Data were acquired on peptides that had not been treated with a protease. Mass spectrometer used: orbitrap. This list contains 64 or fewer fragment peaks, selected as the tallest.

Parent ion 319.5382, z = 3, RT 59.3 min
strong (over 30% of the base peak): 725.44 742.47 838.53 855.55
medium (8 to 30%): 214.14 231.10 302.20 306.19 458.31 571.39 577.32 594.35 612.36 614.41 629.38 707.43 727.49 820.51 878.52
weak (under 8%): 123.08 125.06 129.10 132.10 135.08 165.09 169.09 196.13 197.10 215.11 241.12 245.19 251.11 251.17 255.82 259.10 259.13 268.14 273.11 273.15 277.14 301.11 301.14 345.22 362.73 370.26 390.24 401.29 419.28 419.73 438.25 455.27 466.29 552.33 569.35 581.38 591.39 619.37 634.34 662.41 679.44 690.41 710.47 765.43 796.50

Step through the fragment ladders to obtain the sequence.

From precursor m/z 319.5382 and charge 3+, the neutral mass comes to 955.593 Da.

Reading the y ions from the C-terminus, with water plus a proton (19.018) as the start:
y1 132.10: +113.08 = L/I
y2 245.19: +113.09 = L/I
y3 401.29: +156.10 = R
y4 458.31: +57.02 = G
y5 571.39: +113.08 = L/I
y6 727.49: +156.10 = R
y7 855.55: +128.06 = Q
Final y -> MH+: 101.05 = T

The assignment is TQRLGRII, and calculation gives its mass as 955.593 Da. The masses do not tell L from I, so that choice is not read from the ladders.

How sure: very strong, 99%
Identified fragments: 132.10: y1, 245.19: y2, 401.29: y3, 455.27: int QRLG, 458.31: y4, 571.39: y5, 710.47: y6-NH3, 727.49: y6, 838.53: y7-NH3, 855.55: y7